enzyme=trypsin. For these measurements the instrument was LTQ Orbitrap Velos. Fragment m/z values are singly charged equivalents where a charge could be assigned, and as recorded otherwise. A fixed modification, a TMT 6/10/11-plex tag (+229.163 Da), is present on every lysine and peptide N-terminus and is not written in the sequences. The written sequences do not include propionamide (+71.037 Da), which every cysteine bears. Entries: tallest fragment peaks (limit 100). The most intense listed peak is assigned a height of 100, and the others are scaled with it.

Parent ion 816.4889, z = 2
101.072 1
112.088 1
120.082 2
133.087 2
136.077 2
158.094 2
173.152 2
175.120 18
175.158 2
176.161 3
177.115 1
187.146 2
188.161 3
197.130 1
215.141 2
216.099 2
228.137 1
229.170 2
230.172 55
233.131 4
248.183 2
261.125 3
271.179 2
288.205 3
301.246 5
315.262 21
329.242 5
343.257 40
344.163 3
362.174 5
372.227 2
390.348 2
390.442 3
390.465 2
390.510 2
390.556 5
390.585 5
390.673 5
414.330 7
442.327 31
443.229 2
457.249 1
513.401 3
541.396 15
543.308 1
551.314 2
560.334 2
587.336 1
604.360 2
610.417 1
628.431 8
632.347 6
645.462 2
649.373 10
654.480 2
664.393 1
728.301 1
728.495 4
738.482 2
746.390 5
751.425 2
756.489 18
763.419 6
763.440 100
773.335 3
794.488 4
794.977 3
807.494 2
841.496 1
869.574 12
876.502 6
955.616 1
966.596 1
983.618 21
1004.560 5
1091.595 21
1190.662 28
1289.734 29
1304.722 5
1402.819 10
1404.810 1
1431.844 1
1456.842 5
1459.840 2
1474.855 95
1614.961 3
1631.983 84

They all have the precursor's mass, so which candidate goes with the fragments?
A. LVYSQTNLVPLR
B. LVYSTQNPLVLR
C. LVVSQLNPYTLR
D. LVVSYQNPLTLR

C; LVVSQLNPYTLR. Matched fragment ions of the b and y series: 6 for A, 6 for B, 16 for C and 11 for D.

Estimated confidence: 0.99
Peak annotations: 101.072 is Imm-Q | 112.088 is Imm-R-NH3 | 136.077 is Imm-Y | 158.094 is y1-NH3 | 175.120 is y1 | 187.146 is internal TL-CO | 197.130 is internal TL-H2O | 215.141 is internal TL | 216.099 is internal SQ | 228.137 is internal LN | 230.172 is intact tag | 233.131 is internal PY-CO | 261.125 is internal PY | 271.179 is y2-NH3 | 288.205 is y2 | 315.262 is a1 | 343.257 is b1 | 344.163 is internal PYT-H2O | 362.174 is internal PYT | 372.227 is y3-NH3 | 414.330 is a2 | 442.327 is b2 | 443.229 is internal SQLN | 513.401 is a3 | 541.396 is b3 | 610.417 is b4-H2O | 628.431 is b4 | 632.347 is y5-NH3 | 649.373 is y5 | 728.495 is a5 | 738.482 is b5-H2O | 746.390 is y6-NH3 | 756.489 is b5 | 763.419 is y6 | 807.494 is p-H2O 2+ | 869.574 is b6 | 876.502 is y7 | 966.596 is b7-NH3 | 983.618 is b7 | 1004.560 is y8 | 1091.595 is y9 | 1190.662 is y10 | 1289.734 is y11 | 1631.983 is p